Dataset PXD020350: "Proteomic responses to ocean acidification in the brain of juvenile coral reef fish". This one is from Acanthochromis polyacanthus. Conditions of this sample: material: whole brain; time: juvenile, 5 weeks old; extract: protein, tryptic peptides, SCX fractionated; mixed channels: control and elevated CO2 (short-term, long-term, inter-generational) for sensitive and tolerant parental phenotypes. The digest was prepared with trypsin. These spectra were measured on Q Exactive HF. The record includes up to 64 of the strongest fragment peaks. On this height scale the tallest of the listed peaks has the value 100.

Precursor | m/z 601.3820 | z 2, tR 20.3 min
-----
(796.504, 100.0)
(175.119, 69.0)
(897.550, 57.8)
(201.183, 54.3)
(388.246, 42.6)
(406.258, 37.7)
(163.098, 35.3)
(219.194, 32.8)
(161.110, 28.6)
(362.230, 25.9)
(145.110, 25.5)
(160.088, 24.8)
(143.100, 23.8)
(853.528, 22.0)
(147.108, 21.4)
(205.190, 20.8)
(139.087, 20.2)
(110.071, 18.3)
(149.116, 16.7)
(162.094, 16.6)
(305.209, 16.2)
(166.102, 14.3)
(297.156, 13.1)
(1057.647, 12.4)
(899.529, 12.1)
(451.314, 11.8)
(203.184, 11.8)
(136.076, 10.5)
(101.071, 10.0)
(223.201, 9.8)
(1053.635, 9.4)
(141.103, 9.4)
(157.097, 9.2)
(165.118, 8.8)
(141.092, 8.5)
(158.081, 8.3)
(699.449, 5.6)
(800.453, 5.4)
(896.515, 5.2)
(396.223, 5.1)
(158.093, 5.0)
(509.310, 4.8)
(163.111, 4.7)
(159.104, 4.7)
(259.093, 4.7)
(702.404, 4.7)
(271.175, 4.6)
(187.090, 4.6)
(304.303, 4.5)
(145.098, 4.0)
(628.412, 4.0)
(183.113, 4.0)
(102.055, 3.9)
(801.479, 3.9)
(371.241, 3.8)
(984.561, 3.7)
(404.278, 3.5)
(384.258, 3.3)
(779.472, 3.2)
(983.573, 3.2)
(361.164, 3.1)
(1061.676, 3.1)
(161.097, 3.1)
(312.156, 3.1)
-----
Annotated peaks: {"y1": 175.119, "y5": 628.412, "y6": 699.449, "y7": 796.504, "b1": 406.258, "b4": 702.404, "b5": 801.479, "y1-NH3": 158.093, "y2-NH3": 271.175, "y3-NH3": 384.258, "y7-NH3": 779.472, "int PAQ": 297.156, "int PAQV": 396.223, "int PAQVL": 509.310, "imm Q": 101.071, "whole tag": 305.209}
Candidate sequences:
  (itraq8)-TPAQVLIR | low
  (itraq8)-TPAQVLLR | low
I/L variants: identical fragment masses.
Observed mass: 1200.749 Da